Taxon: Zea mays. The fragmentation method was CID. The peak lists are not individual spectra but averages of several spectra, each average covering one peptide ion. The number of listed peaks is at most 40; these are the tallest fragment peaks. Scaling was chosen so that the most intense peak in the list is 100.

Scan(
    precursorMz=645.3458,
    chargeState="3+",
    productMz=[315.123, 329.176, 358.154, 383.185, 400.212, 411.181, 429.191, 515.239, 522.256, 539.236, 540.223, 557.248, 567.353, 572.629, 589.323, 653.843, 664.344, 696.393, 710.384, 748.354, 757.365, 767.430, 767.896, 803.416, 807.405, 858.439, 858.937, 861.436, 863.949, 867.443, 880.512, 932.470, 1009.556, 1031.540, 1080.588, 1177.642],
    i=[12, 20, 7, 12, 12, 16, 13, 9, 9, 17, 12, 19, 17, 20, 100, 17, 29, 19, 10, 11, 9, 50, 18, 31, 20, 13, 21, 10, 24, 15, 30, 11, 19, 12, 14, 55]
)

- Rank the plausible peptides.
  1. SLQADLEPAEIAEHLAVK [99%]

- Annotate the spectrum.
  {"int(QAD)": 315.123, "b(3)": 329.176, "int(DLE)": 358.154, "b(4)-NH3": 383.185, "b(4)": 400.212, "int(ADLE)": 429.191, "b(5)": 515.239, "y(5)": 567.353, "y(11)²⁺": 589.323, "y(12)²⁺": 653.843, "y(6)": 696.393, "y(13)²⁺": 710.384, "b(7)": 757.365, "y(7)": 767.430, "y(14)²⁺": 767.896, "y(15)²⁺": 803.416, "y(16)-H2O²⁺": 858.439, "y(16)-NH3²⁺": 858.937, "y(16)²⁺": 867.443, "y(8)": 880.512, "y(9)": 1009.556, "y(10)": 1080.588, "y(11)": 1177.642}

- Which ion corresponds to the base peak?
  The ion y(11)²⁺ gives the peak at m/z 589.323; it corresponds to the last 11 residues (PAEIAEHLAVK), charge 2+.

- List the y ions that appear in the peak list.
  y5, y6, y7, y8, y9, y10, y11, y12, y13, y14, y15 and y16.